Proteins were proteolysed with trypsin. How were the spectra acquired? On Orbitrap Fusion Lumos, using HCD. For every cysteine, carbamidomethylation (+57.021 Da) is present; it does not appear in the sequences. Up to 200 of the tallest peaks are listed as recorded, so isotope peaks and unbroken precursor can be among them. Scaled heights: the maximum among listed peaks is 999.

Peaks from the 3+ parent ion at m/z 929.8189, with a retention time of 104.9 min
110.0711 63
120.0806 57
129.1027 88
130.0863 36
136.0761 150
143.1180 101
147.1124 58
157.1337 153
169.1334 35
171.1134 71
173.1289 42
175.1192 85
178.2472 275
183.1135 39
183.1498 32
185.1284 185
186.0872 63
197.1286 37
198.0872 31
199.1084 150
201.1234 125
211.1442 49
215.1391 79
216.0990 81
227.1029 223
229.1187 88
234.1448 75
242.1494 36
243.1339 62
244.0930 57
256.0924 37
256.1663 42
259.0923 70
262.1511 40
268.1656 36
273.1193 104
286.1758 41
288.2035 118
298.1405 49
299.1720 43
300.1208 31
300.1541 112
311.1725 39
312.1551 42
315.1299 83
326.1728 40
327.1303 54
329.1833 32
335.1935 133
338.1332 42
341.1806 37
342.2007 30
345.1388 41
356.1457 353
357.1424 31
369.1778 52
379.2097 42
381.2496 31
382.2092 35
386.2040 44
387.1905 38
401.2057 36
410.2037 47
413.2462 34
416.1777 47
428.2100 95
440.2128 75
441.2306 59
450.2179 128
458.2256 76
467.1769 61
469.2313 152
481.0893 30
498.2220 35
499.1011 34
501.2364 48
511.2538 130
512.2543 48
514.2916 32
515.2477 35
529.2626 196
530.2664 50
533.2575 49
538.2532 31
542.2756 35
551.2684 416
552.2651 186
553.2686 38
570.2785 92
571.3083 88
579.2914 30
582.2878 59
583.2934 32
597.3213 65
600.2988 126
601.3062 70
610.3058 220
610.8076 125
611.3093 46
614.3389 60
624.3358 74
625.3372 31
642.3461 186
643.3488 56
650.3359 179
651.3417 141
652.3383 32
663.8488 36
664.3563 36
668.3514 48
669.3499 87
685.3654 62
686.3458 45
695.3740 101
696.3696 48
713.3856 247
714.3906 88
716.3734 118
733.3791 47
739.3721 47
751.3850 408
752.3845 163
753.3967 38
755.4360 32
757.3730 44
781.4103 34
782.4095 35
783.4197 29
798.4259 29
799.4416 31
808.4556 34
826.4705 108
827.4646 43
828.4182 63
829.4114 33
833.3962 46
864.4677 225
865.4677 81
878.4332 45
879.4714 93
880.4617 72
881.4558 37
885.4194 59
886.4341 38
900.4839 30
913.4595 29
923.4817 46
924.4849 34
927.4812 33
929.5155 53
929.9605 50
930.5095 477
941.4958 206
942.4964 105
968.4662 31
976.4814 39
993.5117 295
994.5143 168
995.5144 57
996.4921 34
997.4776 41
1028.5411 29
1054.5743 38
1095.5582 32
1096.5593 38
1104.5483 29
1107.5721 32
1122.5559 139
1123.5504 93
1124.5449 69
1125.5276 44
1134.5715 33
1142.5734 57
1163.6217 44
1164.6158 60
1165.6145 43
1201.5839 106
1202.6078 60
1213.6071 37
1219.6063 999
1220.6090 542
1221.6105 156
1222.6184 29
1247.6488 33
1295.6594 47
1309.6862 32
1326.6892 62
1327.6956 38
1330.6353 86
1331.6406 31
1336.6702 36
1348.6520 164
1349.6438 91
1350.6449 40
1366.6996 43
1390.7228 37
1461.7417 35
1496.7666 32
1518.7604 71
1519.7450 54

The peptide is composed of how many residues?
Residue count: 27.

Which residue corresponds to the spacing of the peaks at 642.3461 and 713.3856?
With a residue mass of 71.0371, alanine (A) matches the gap of 71.0395.

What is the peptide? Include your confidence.
IAAGDTLAIDLSQGLEPEEITVTDTSK - 90%

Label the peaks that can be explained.
y1-H2O 129.1027
y1-NH3 130.0863
internal GL-CO 143.1180
y1 147.1124
a2 157.1337
internal GL 171.1134
internal LS-CO 173.1289
internal LS-H2O 183.1135
b2 185.1284
internal QG 186.0872
internal TL-H2O 197.1286
internal SQ-H2O 198.0872
internal EP-CO 199.1084
internal LS 201.1234
internal TL 215.1391
internal SQ 216.0990
internal EP 227.1029
internal ID 229.1187
y2 234.1448
internal LE 243.1339
internal AGD 244.0930
b3 256.1663
internal EE 259.0923
internal TLA-H2O 268.1656
internal SQG 273.1193
internal TLA 286.1758
internal QGL 299.1720
internal AID 300.1541
internal LSQ-H2O 311.1725
internal AAGD 315.1299
internal LSQ 329.1833
y3 335.1935
internal EPE-H2O 338.1332
internal IDL 342.2007
internal AGDT 345.1388
internal EPE 356.1457
internal LSQG 386.2040
internal GDTL 387.1905
internal DTLA 401.2057
b5-H2O 410.2037
b5 428.2100
y4 450.2179
internal LEPE 469.2313
b6-H2O 511.2538
b6-H2O iso1 512.2543
b6 529.2626
b6 iso1 530.2664
y5-H2O 533.2575
y5 551.2684
internal PEEIT 570.2785
y11^2+ 610.3058
y11^2+ iso1 610.8076
y11^2+ iso2 611.3093
b7-H2O 624.3358
b7-H2O iso1 625.3372
b7 642.3461
b7 iso1 643.3488
y6 650.3359
y6 iso1 651.3417
internal PEEITV 669.3499
b8-H2O 695.3740
b8 713.3856
b8 iso1 714.3906
y7-H2O 733.3791
y7 751.3850
y7 iso1 752.3845
b9-H2O 808.4556
b9 826.4705
y8 864.4677
y8 iso1 865.4677
b10-H2O 923.4817
b10-H2O iso1 924.4849
b10 941.4958
b10 iso1 942.4964
y9-NH3 976.4814
y9 993.5117
y9 iso1 994.5143
y9 iso2 995.5144
b11 1054.5743
y10-H2O 1104.5483
y10 1122.5559
y10 iso1 1123.5504
y10 iso2 1124.5449
y11-H2O 1201.5839
y11 1219.6063
y11 iso1 1220.6090
y11 iso2 1221.6105
y11 iso3 1222.6184
b14 1326.6892
b14 iso1 1327.6956
y12-H2O 1330.6353
y12-H2O iso1 1331.6406
y12 1348.6520
y12 iso1 1349.6438
y12 iso2 1350.6449
y13 1461.7417
y14 1518.7604
Further peaks fit a co-eluting peptide: LQHYYQYQVILKPSPDNVQDLYLQSLEAMGINPLEHDIR, 5+, precursor 929.07. Ions: y1 175.1192, b2 242.1494, y2 288.2035, b3 379.2097, b4 542.2756, b6 833.3962, y7 879.4714, y10 1163.6217, b10 1336.6702